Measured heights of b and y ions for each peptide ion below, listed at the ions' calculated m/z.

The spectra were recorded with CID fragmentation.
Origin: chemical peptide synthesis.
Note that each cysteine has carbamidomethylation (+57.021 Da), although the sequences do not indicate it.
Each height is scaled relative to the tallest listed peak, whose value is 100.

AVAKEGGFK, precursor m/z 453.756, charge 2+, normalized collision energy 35
147.113 4 y1
171.113 21 b2
185.626 3 b4++
242.150 7 b3
269.137 1 y5++
278.658 1 b6++
294.181 3 y2
307.169 4 b7++
333.184 3 y6++
351.203 4 y3
368.703 92 y7++
370.245 8 b4
380.703 5 b8++
408.224 24 y4
418.237 26 y8++
499.287 9 b5
537.267 34 y5
556.309 1 b6
613.330 4 b7
665.362 25 y6
736.399 100 y7
760.399 9 b8
835.467 1 y8

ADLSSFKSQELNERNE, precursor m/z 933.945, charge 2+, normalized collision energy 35
300.155 1 b3
387.187 1 b4
418.204 8 y3
474.219 1 b5
482.740 1 b9++
516.241 2 y8++
547.247 6 y4
547.262 6 b10++
621.288 4 b6
623.805 5 y10++
660.825 1 b12++
661.290 13 y5
697.339 4 y11++
725.346 1 b13++
740.855 6 y12++
749.383 3 b7
774.374 17 y6
784.371 14 y13++
803.397 10 b14++
836.415 6 b8
840.913 100 y14++
860.418 15 b15++
898.427 3 y15++
903.417 15 y7
964.473 3 b9
1031.475 12 y8
1093.516 5 b10
1118.507 62 y9
1206.600 4 b11
1246.602 18 y10
1320.643 3 b12
1393.671 6 y11
1449.686 3 b13
1480.703 4 y12
1567.735 2 y13
1605.787 1 b14
1680.819 1 y14

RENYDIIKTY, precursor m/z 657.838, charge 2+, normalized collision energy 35
283.129 11 y2
286.151 1 b2
319.200 1 y5++
339.646 1 b5++
396.188 1 b6++
400.194 1 b3
411.224 15 y3
452.730 1 b7++
458.245 1 y7++
515.266 1 y8++
516.777 3 b8++
524.308 5 y4
563.257 2 b4
567.301 70 b9++
637.392 7 y5
678.284 26 b5
752.419 1 y6
791.368 29 b6
904.452 100 b7
915.482 1 y7
1029.525 1 y8
1032.547 57 b8
1133.595 1 b9
1158.568 1 y9

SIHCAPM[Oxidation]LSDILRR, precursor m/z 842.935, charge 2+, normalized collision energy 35
331.220 2 y2
338.182 8 b3
407.173 2 b7++
444.304 3 y3
498.213 19 b4
507.231 1 b9++
510.287 7 y8++
557.388 100 y4
558.813 22 y9++
564.744 1 b10++
569.250 31 b5
594.332 2 y10++
666.303 4 b6
672.415 8 y5
674.347 6 y11++
742.877 22 y12++
755.879 7 b13++
759.447 4 y6
799.419 35 y13++
813.338 18 b7
872.531 2 y7
926.422 3 b8
1013.454 4 b9
1019.567 3 y8
1116.619 7 y9
1128.481 63 b10
1187.656 5 y10
1241.565 4 b11
1347.687 1 y11
1354.649 4 b12
1484.746 1 y12
1510.750 19 b13